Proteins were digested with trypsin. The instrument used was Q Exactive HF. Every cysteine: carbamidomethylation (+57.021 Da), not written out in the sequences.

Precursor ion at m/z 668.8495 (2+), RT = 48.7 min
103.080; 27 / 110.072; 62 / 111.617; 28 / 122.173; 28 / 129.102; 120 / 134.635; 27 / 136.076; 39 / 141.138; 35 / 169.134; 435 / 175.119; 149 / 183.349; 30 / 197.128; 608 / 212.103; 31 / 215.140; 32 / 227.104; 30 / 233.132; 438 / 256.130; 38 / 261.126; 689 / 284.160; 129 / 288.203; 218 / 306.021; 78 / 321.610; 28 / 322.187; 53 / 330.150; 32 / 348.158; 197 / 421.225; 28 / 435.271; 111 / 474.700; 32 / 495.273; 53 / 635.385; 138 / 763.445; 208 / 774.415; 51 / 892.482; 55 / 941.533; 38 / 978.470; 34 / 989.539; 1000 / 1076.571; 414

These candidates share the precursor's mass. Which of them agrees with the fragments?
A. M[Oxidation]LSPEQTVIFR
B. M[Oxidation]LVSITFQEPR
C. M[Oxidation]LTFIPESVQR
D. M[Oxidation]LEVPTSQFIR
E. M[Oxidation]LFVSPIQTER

M[Oxidation]LSPEQTVIFR, choice A.

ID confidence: secure, 99%
Interpreted peaks: 175.119: y1; 197.128: b2-CH4SO; 227.104: int. PE; 233.132: a2; 261.126: b2; 284.160: b3-CH4SO; 322.187: y2; 330.150: b3-H2O; 348.158: b3; 435.271: y3; 495.273: y8 2+; 635.385: y5; 763.445: y6; 892.482: y7; 989.539: y8; 1076.571: y9